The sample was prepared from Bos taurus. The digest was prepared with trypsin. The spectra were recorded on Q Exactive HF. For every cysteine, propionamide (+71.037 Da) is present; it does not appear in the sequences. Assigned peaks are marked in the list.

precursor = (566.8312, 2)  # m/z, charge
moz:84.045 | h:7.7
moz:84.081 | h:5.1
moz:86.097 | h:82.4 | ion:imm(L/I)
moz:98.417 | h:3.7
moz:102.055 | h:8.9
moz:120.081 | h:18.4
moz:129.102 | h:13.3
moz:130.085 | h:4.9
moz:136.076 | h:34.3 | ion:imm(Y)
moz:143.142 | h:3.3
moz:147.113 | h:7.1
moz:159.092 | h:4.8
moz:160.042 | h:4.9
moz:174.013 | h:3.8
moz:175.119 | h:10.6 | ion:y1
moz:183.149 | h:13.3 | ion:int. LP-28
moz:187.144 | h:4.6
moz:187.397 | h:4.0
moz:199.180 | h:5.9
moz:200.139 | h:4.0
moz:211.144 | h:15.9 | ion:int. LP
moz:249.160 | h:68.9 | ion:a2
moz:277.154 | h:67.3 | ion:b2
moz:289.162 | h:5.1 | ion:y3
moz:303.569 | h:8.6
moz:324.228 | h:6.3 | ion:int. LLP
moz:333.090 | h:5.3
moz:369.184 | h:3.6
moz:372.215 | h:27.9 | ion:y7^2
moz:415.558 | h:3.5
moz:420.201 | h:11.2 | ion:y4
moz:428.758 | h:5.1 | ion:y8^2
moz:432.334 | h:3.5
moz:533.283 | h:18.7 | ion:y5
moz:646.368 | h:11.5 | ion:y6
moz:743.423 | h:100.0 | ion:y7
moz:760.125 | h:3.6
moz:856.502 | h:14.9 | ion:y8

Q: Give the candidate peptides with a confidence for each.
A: YLLPLIMGGR
Chance of being right: 0.99
Close rivals: -

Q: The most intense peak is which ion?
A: The ion y7 gives the peak at m/z 743.423; it corresponds to the last 7 residues (PLIMGGR), charge 1+.